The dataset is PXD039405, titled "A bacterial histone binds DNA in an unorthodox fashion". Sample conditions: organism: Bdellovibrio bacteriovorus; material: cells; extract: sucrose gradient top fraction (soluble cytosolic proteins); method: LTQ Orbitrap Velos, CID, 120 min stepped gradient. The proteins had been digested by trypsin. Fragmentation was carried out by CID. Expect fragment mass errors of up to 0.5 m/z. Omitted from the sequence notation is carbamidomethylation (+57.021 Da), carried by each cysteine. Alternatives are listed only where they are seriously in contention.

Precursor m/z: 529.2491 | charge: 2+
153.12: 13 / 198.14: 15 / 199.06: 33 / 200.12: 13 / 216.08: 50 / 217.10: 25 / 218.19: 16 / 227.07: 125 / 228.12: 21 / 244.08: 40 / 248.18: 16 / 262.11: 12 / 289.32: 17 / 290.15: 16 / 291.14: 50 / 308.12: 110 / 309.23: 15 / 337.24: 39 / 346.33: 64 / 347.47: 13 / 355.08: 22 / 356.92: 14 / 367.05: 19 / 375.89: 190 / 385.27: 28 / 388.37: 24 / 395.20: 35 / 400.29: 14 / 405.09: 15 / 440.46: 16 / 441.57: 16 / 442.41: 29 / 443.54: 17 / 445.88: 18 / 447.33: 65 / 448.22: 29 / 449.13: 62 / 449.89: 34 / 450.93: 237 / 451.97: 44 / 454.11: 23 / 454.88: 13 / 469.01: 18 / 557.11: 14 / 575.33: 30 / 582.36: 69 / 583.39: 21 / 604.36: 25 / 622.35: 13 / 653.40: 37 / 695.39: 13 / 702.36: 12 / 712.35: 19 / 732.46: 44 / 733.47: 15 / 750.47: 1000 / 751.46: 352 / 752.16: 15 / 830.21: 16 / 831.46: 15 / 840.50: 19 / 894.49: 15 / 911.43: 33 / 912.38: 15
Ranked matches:
* CM[+15.9949]PAVHGAAK (99%)
Chemical formula: C43H72N14O13S2 | Calculated monoisotopic mass: 1056.4845 Da | Precursor mass error: -0.8 ppm | Matched intensity: 57% | Bonds covered: 6 of 9 | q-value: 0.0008 | Observed mass: 1056.484 Da | Order not shown by the fragments: C1-M2, G7-A9
Marked peaks: {"308.12": "b2", "346.33": "y4", "375.89": "y8²⁺", "575.33": "b5", "582.36": "y6", "583.39": "y6 13C", "653.40": "y7", "732.46": "y8-H2O", "750.47": "y8", "751.46": "y8 13C", "911.43": "b9", "912.38": "b9 13C"}